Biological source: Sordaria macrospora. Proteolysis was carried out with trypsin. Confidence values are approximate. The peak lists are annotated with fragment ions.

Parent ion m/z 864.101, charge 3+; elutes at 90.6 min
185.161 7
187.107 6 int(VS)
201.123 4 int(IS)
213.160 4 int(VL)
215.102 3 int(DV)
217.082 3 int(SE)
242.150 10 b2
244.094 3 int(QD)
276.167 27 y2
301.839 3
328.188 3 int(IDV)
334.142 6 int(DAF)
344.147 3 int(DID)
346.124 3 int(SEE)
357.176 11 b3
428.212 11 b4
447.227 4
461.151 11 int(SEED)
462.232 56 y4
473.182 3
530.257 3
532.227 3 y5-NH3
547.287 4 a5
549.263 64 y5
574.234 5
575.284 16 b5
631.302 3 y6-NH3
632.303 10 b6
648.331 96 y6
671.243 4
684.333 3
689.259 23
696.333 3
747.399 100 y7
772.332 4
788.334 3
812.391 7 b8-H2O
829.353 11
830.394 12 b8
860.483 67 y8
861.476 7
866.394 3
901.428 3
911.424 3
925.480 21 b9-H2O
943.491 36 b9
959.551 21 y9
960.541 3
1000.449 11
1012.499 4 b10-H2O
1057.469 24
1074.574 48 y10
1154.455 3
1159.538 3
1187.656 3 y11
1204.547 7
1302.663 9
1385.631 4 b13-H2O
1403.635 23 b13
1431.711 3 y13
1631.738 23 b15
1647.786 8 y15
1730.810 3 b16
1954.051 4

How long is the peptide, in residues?
The peptide has 24 residues.

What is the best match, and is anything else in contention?
IQDAFGPTISEEDIDVLVVSGETR
Probability correct: 99%

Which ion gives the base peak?
The annotation at m/z 747.399 is y7, which stands for the last 7 residues (VVSGETR), charge 1+.

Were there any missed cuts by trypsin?
None.

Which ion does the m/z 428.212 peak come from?
m/z 428.212 is assigned as b4, that is, the first 4 residues (IQDA), charge 1+.